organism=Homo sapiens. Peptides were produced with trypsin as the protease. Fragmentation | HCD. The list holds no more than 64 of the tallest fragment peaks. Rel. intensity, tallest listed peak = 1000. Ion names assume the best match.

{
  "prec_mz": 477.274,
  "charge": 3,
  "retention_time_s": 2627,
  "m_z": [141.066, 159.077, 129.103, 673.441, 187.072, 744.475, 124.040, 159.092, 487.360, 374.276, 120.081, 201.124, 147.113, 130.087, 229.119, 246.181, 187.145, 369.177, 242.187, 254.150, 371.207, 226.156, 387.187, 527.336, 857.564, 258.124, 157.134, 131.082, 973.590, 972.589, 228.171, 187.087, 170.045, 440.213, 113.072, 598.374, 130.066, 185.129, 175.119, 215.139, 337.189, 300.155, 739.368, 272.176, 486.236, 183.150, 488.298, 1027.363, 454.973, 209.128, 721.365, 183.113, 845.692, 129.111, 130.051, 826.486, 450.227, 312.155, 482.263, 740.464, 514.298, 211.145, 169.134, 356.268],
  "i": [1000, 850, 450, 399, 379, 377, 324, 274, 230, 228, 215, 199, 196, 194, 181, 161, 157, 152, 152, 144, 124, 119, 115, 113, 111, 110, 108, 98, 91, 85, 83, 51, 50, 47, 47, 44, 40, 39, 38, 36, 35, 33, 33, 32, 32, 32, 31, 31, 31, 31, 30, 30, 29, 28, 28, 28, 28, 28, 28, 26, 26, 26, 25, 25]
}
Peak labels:
y(1) +K 147.113
y(2) +V 246.181
y(3) +K 374.276
y(4) +L 487.360
y(5) +W 673.441
y(6) +A 744.475
y(7) +L 857.564
y(8) +D 972.589
b(2) +GE 187.072
y(1)-H2O 129.103
y(1)-NH3 130.087
y(2)-H2O 228.171
y(3)-H2O 356.268
b(5)-H2O 440.213
b(8)-H2O 739.368
a(2) 159.077
internal LA-CO 157.134
internal LA 185.129
internal TL-CO 187.145
internal LD-CO 201.124
internal TL 215.139
internal LD 229.119
internal LK 242.187
internal AW 258.124
internal DLA 300.155
internal LAW 371.207
internal GTLD 387.187
internal DLAW 486.236
internal WLKV 527.336
Imm-W 159.092
y(8) M+1 973.590
Likeliest peptide: GEGTLDLAWLKVK (confident)
Molecular formula: C66H108N16O19 | Explained intensity: 66% | Backbone bonds with an ion: 9 of 12 | From protein: Plexin-A4 (PLXNA4, Q9HCM2) | Protein positions: 377-389 | Species: Homo sapiens